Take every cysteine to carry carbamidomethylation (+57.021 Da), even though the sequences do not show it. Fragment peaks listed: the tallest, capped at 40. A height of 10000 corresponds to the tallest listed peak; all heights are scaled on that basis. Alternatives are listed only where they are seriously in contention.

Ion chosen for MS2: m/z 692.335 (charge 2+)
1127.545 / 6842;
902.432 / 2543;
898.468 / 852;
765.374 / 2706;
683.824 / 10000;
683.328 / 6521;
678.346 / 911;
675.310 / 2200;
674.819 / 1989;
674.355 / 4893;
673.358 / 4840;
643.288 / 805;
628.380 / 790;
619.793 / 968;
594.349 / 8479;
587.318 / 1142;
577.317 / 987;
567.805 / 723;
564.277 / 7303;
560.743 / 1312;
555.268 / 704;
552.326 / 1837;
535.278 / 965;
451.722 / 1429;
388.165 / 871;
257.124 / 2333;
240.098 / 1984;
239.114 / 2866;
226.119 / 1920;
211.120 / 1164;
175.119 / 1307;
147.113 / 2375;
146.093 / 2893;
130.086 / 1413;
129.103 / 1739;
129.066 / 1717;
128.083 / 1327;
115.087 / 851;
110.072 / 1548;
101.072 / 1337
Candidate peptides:
1) QQPQHSSSSNGVK	highly likely, 90%
Mods: none
Chemical formula: C55H90N20O22
Matched intensity: 59%
Bonds covered: 5 of 12
Source protein: Myelin expression factor 2 (MYEF2, Q9P2K5)
Protein's organism: Homo sapiens
Fragment annotation:
a1: 101.072
immonium H: 110.072
y1-H2O: 129.103
y1-NH3: 130.086
y1: 147.113
int(QP): 226.119
b2-H2O: 239.114
b2-NH3: 240.098
b2: 257.124
y9++: 451.722
y11-H2O++: 555.268
b11-H2O++: 560.743
y11++: 564.277
y12-NH3++: 619.793
y7: 678.346
prec-H2O++: 683.328
prec-NH3++: 683.824
y8: 765.374
y9: 902.432
y11: 1127.545

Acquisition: Sampled organism(s): Homo sapiens. Sample conditions: material: cell line; strain: IGROV1. The proteins underwent trypsin digestion. Peptide fragmentation: HCD.